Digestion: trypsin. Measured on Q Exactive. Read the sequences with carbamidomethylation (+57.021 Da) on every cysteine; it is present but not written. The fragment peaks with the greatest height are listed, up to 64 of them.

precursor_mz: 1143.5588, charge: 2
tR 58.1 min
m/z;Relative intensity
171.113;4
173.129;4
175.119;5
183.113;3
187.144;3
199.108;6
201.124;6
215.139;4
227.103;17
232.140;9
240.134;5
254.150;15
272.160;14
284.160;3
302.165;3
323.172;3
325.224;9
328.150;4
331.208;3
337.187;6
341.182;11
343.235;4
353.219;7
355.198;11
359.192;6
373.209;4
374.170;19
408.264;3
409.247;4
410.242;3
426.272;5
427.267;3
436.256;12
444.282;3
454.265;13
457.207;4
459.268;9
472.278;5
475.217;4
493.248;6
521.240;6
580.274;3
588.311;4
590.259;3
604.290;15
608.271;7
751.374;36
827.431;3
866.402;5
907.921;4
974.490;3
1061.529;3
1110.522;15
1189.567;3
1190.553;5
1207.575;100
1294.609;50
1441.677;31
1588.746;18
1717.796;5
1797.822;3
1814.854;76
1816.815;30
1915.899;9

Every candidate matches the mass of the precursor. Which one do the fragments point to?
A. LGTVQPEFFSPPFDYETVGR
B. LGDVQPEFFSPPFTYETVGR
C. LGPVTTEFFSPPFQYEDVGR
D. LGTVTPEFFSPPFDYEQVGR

D, namely LGTVTPEFFSPPFDYEQVGR. Tally of matched b and y ions: 6 for A, 4 for B, 12 for C and 20 for D.

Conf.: 99%
Fragment matches: 175.119 (y1) | 232.140 (y2) | 331.208 (y3) | 459.268 (y4) | 588.311 (y5) | 751.374 (y6) | 866.402 (y7) | 1110.522 (y9) | 1207.575 (y10) | 604.290 (y10++) | 1294.609 (y11) | 1441.677 (y12) | 1588.746 (y13) | 1717.796 (y14) | 1814.854 (y15) | 907.921 (y15++) | 1915.899 (y16) | 171.113 (b2) | 272.160 (b3) | 472.278 (b5) | 1189.567 (y10-H2O) | 1190.553 (y10-NH3) | 1797.822 (y15-NH3) | 254.150 (b3-H2O) | 353.219 (b4-H2O) | 454.265 (b5-H2O) | 827.431 (b8-H2O) | 1061.529 (b10-H2O) | 444.282 (a5) | 173.129 (int TV-CO) | 183.113 (int TV-H2O) | 199.108 (int TP) | 201.124 (int TV) | 227.103 (int PE) | 328.150 (int TPE) | 359.192 (int GTVT) | 374.170 (int PEF) | 457.207 (int PPFD) | 475.217 (int TPEF) | 521.240 (int PEFF) | 608.271 (int PEFFS)